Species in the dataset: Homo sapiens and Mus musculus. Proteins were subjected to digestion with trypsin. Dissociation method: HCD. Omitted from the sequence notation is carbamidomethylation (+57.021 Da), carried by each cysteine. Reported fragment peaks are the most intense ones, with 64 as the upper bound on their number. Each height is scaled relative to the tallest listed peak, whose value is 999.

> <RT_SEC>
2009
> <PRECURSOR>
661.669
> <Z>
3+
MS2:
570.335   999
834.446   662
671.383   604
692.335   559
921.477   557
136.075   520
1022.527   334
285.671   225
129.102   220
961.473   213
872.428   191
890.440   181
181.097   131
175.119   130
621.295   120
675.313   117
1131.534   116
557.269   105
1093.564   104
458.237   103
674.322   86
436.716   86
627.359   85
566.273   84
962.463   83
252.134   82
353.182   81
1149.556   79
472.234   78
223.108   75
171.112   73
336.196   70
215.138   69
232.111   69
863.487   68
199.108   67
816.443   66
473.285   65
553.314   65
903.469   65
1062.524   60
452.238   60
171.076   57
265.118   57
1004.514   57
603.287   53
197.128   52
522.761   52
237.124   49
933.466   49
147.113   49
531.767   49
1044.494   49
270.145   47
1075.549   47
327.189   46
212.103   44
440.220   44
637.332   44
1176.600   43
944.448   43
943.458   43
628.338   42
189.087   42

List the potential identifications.
KNNTYAPTATSYTPNLAR (prob. 99%)

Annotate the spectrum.
570.335: y5 | 834.446: y7 | 671.383: y6 | 692.335: b6 | 921.477: y8 | 136.075: immonium Y | 1022.527: y9 | 285.671: y5^2 | 961.473: b9 | 872.428: b8-H2O | 890.440: b8 | 181.097: PT-H2O internal | 175.119: y1 | 621.295: b5 | 675.313: b6-NH3 | 1131.534: b11-H2O | 1093.564: y10 | 458.237: b4 | 674.322: b6-H2O | 436.716: b8-H2O^2 | 566.273: b11-H2O^2 | 252.134: APT-H2O internal | 1149.556: b11 | 472.234: b9-H2O^2 | 171.112: PT-CO internal | 336.196: y6^2 | 199.108: PT internal | 816.443: y7-H2O | 473.285: y4 | 553.314: y5-NH3 | 903.469: y8-H2O | 1062.524: b10 | 452.238: y8-H2O^2 | 171.076: TS-H2O internal | 265.118: TY internal | 1004.514: y9-H2O | 603.287: b5-H2O | 522.761: b10-H2O^2 | 237.124: TY-CO internal | 531.767: b10^2 | 270.145: APT internal | 1075.549: y10-H2O | 327.189: y6-H2O^2 | 212.103: PN internal | 440.220: b4-H2O | 637.332: y12-H2O^2 | 1176.600: y11-H2O | 944.448: b9-NH3 | 943.458: b9-H2O | 189.087: TS internal

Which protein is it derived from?
Gamma-aminobutyric acid receptor subunit alpha-1 (GABRA1, P14867, Homo sapiens), residues 364 to 381; it is shared, with other genes numbering 1.

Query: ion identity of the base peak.
The peak at m/z 570.335 comes from y5, that is, the last 5 residues (PNLAR), charge 1+.